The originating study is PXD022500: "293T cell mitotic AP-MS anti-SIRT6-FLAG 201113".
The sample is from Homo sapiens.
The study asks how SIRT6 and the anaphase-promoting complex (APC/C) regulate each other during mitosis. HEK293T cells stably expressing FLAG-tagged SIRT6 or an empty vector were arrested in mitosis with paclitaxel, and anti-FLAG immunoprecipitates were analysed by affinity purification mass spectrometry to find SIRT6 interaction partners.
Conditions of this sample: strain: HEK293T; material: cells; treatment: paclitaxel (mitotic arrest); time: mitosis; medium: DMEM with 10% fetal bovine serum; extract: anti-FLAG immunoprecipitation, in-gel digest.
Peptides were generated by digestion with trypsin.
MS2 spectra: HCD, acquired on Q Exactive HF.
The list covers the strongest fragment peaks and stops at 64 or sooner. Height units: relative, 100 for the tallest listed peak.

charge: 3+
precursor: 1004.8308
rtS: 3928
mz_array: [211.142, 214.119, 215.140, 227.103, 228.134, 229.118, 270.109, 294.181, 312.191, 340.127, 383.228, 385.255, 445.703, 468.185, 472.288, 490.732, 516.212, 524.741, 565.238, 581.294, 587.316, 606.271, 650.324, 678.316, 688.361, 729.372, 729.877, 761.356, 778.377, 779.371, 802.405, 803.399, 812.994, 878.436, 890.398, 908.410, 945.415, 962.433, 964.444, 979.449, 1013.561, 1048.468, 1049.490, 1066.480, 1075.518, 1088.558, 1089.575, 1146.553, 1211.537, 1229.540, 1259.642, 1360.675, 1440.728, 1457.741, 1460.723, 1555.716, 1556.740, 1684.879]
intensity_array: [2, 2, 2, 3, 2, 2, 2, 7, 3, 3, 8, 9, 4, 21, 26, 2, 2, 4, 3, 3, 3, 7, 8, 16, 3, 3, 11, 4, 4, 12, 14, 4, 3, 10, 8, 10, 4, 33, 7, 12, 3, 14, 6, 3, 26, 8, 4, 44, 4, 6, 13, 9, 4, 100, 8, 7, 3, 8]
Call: ADH(+15.99)QPLTEASYVNLPTIALC(+57.02)NTDSPLR
Confidence in the match: 70%
Not ruled out: something else [30%]
Neutral mass: 3011.471 Da
Fragment assignments: 385.26 y3, 472.29 y4, 587.32 y5, 688.36 y6, 802.41 y7, 962.43 y8, 1075.52 y9, 1146.55 y10, 1259.64 y11, 1360.68 y12, 1457.74 y13, 729.37 y13++, 1684.88 y15, 340.13 b3, 468.19 b4, 565.24 b5, 678.32 b6, 779.37 b7, 908.41 b8, 979.45 b9, 1066.48 b10, 1229.54 b11, 1555.72 b14, 778.38 b14++, 228.13 y4-NH3++, 945.42 y8-NH3, 1440.73 y13-NH3, 761.36 b7-H2O, 890.40 b8-H2O, 445.70 b8-H2O++, 1048.47 b10-H2O, 524.74 b10-H2O++, 1211.54 b11-H2O, 606.27 b11-H2O++, 650.32 a6, 211.14 int(PL), 214.12 int(VN), 215.14 int(LT), 294.18 int(PLT-H2O), 312.19 int(PLT), 383.23 int(PTIA)